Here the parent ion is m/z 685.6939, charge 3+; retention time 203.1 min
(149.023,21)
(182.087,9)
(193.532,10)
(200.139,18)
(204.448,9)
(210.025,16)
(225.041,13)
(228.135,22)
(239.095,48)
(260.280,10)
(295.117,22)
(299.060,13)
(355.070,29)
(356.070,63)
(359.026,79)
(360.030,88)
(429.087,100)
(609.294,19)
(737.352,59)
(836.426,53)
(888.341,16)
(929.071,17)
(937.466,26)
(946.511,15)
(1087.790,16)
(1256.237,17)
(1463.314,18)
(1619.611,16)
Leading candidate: NLFQQLINFTVQSEFAR
Conf.: high
Mods: none | Formula: C94H143N25O27 | Theoretical neutral mass: 2054.0585 Da | Error: +0.7 ppm | Residues the ladder does not order: N1-L2, F3-F9, S13-R17
Fragment assignments: 200.139: a2 | 228.135: b2 | 609.294: y5 | 737.352: y6 | 836.426: y7 | 937.466: y8

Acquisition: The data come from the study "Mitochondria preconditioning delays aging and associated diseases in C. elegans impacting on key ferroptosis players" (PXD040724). Sampled organism(s): Caenorhabditis elegans. Conditions of this sample: material: whole worms; extract: tryptic digest of worm lysate. Proteolysis: trypsin. These spectra were measured on Q Exactive.